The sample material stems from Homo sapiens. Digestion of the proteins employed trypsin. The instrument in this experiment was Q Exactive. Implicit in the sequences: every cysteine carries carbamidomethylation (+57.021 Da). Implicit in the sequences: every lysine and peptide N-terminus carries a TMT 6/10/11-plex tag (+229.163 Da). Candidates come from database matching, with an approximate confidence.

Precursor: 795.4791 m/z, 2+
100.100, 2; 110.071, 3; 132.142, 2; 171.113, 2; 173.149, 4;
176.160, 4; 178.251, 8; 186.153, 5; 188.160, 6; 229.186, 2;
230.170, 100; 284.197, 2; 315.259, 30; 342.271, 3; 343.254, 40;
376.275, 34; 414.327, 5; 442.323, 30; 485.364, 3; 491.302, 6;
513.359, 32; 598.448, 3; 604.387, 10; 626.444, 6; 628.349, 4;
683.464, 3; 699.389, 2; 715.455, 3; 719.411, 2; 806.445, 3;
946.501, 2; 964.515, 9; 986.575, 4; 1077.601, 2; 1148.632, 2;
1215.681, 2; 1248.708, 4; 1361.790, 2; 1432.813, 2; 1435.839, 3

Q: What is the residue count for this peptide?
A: Residues: 11.

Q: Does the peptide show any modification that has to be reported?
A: No, there is none to report.

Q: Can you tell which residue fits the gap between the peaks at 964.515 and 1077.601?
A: Measured gap 113.086 versus residue mass 113.084: a match to leucine or isoleucine (L/I).

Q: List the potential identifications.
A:
1. IVAIGTSDLDK (high)

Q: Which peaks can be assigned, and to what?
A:
171.11 → internal VA
230.17 → intact tag
284.20 → internal VAI
315.26 → a1
343.25 → b1
376.28 → y1
414.33 → a2
442.32 → b2
485.36 → a3
491.30 → y2
513.36 → b3
598.45 → a4
604.39 → y3
626.44 → b4
683.46 → b5
719.41 → y4
806.45 → y5
946.50 → y7-H2O
964.52 → y7
986.58 → b8
1077.60 → y8
1148.63 → y9

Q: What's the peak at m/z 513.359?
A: Peak at m/z 513.359, assigned b3: the first 3 residues (IVA), charge 1+.

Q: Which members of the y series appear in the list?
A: y1, y2, y3, y4, y5, y7, y8 and y9.

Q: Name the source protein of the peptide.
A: Glutamate--cysteine ligase regulatory subunit (GCLM, P48507), residues 159 to 169.